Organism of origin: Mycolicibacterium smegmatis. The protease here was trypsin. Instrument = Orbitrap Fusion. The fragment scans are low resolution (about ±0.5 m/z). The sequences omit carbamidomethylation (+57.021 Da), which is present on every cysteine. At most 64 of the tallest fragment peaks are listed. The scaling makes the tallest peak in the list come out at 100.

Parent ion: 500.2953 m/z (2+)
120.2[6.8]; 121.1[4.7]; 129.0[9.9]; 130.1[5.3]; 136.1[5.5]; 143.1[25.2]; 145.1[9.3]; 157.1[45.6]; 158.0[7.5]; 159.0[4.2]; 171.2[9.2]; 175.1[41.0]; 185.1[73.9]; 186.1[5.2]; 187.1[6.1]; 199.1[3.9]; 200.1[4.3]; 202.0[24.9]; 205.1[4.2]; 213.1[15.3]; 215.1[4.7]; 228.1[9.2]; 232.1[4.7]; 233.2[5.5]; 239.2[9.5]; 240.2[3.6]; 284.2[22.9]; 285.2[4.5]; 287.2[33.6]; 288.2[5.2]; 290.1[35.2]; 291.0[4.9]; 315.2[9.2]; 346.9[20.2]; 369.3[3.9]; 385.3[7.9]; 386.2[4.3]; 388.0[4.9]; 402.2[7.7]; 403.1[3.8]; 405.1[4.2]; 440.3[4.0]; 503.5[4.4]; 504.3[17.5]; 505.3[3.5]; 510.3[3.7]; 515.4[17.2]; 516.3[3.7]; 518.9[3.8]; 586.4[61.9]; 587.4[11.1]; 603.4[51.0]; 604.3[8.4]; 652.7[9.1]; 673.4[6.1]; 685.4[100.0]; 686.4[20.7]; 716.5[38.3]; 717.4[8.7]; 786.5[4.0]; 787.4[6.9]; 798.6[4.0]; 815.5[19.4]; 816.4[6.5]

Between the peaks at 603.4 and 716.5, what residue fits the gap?
The distance between the peaks is 113.1, which fits the residue mass of leucine or isoleucine (L/I), 113.1.

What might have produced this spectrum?
ALVIVVDDR
Chance of being right: 99%
Lower-ranked matches: none close

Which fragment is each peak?
157.1,a2 or y1-H2O
175.1,y1
185.1,b2
284.2,b3
290.1,y2
369.3,a4
405.1,y3
504.3,y4
505.3,y4 iso1
603.4,y5
604.3,y5 iso1
716.5,y6
717.4,y6 iso1
815.5,y7
816.4,y7 iso1

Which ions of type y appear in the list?
y1, y2, y3, y4, y5, y6 and y7.

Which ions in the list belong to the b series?
b2 and b3.

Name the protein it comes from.
Molybdopterin biosynthesis protein (MSMEG_5485, A0R3I5), residues 25 to 33 (other genes whose proteins hold it: 1).

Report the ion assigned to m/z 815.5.
The peak at m/z 815.5 is y7: the last 7 residues (VIVVDDR), charge 1+.